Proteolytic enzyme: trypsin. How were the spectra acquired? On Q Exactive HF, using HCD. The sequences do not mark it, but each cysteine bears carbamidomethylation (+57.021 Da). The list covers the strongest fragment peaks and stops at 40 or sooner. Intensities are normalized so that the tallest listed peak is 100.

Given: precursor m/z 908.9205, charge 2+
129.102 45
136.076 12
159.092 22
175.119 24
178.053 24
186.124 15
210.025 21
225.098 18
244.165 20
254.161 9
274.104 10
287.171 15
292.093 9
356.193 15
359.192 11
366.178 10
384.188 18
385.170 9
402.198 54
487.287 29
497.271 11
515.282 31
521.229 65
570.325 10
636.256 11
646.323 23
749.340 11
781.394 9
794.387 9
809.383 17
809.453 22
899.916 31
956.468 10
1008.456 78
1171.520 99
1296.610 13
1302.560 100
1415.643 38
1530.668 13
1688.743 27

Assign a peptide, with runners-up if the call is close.
KGTDIMYTGTLDCWR (secure)

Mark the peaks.
- imm Y, 136.08
- imm W, 159.09
- y1, 175.12
- b2, 186.12
- int GTD, 274.10
- b3, 287.17
- b4-H2O, 384.19
- b4-NH3, 385.17
- b4, 402.20
- a5, 487.29
- b5-H2O, 497.27
- b5, 515.28
- y3, 521.23
- y4, 636.26
- b6, 646.32
- y5, 749.34
- a7, 781.39
- b7, 809.38
- precursor-H2O(2+), 899.92
- y8, 1008.46
- y9, 1171.52
- b12, 1296.61
- y10, 1302.56
- y11, 1415.64
- y12, 1530.67
- y14, 1688.74

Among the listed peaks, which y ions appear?
y1, y3, y4, y5, y8, y9, y10, y11, y12 and y14.

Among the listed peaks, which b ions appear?
b2, b3, b4, b5, b6, b7 and b12.